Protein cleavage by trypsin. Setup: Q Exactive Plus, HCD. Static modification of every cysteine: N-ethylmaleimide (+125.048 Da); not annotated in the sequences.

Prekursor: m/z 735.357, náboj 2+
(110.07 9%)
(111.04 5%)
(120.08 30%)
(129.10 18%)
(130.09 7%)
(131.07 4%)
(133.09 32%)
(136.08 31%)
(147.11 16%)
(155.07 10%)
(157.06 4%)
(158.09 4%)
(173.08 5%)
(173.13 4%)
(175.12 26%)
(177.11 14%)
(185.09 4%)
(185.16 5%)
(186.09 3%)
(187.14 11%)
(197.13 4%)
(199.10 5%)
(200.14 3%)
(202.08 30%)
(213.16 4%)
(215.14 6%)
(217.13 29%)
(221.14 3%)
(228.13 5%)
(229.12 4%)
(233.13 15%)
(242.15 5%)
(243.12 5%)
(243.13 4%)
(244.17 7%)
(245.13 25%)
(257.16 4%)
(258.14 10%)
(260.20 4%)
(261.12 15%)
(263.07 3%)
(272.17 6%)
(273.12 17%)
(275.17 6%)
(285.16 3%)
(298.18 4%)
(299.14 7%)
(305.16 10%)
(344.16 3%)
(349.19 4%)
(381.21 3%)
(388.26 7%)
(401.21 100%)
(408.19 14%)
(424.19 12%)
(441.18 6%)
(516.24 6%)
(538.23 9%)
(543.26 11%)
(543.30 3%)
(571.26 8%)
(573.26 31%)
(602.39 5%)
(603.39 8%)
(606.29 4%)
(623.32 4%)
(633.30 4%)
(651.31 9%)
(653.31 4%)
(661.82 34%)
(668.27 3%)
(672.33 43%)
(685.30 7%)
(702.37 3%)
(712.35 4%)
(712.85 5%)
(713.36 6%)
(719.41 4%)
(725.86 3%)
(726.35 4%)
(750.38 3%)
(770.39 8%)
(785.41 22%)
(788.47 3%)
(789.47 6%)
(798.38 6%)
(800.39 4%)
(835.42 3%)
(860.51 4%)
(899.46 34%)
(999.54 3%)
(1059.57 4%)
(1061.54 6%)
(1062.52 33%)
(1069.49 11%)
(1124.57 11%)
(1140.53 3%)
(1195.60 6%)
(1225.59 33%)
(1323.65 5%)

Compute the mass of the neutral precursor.
The m/z less the proton mass (1.00728), all multiplied by 2, is 1468.699 Da.

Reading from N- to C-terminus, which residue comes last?
Arginine, i.e. R.

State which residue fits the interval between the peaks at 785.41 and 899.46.
Spacing 114.05 -> asparagine (N), residue mass 114.04.

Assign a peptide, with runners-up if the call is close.
1) FPYYNIVGDPER (prob. 99%)

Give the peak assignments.
175.12 (y1), 401.21 (y3), 516.24 (y4), 573.26 (y5), 672.33 (y6), 785.41 (y7), 899.46 (y8), 1062.52 (y9), 1225.59 (y10), 661.82 (y11++), 245.13 (b2), 408.19 (b3), 571.26 (b4), 685.30 (b5), 798.38 (b6), 1069.49 (b9), 158.09 (y1-NH3), 653.31 (y11-NH3++), 668.27 (b5-NH3), 217.13 (a2), 543.26 (a4), 770.39 (a6), 726.35 (parent-H2O++), 185.16 (internal-IV-CO), 200.14 (internal-NI-CO), 213.16 (internal-IV), 228.13 (internal-NI), 233.13 (internal-PY-CO), 261.12 (internal-PY), 424.19 (internal-PYY), 441.18 (internal-YYN), 538.23 (internal-PYYN), 651.31 (internal-PYYNI), 750.38 (internal-PYYNIV), 120.08 (imm F), 136.08 (imm Y)